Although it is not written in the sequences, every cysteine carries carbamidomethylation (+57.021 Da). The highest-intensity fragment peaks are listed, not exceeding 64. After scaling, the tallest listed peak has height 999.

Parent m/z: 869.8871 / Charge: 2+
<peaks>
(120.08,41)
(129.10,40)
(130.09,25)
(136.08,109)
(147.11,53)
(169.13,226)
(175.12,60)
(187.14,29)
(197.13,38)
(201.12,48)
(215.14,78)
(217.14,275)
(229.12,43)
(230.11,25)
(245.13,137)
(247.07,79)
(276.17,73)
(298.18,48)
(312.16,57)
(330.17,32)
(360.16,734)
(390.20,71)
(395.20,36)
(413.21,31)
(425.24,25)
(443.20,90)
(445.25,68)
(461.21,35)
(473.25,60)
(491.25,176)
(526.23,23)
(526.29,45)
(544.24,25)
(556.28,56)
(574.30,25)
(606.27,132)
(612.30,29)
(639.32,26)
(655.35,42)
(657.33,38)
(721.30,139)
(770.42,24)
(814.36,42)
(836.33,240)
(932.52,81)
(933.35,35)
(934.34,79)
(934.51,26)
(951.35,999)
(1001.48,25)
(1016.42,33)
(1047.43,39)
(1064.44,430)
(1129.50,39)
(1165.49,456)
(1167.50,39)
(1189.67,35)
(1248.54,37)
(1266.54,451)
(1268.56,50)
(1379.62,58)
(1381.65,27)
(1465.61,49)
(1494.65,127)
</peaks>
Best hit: LMDLTTLN(deam)DDDTNEK
Assignment confidence: 99%
Close rivals: n/a
Monoisotopic mass: 1737.7615 Da
Intensity explained: 78%
Bonds covered: 12 of 14
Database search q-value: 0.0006
Assignments: y1-H2O (129.10), y1-NH3 (130.09), y1 (147.11), LT-CO internal (187.14), LT-H2O internal (197.13), DL-CO internal (201.12), LT internal (215.14), a2 (217.14), DL internal (229.12), b2 (245.13), MD internal (247.07), DLT-H2O internal (312.16), DLT internal (330.17), b3 (360.16), y3 (390.20), a4 (445.25), MDLT internal (461.21), b4 (473.25), y4 (491.25), b5-H2O (556.28), b5 (574.30), y5 (606.27), b6-H2O (657.33), y6 (721.30), b7-H2O (770.42), y7 (836.33), y8-H2O (933.35), y8 (951.35), y9 (1064.44), y10 (1165.49), b11 (1248.54), y11 (1266.54), y12 (1379.62), y13 (1494.65)

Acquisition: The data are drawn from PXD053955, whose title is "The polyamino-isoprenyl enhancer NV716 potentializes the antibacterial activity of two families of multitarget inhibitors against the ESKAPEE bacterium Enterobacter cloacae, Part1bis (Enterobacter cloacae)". The sample under study is from Enterobacter cloacae. Experimental condition: strain: ATCC 23355; material: cell lysate; extract: streptavidin enrichment of click-labelled proteins. Protein digestion was performed with trypsin. What were the spectra measured on? Q Exactive Plus. Multiply charged fragments may be listed at their singly charged m/z, since the data were charge-deconvoluted.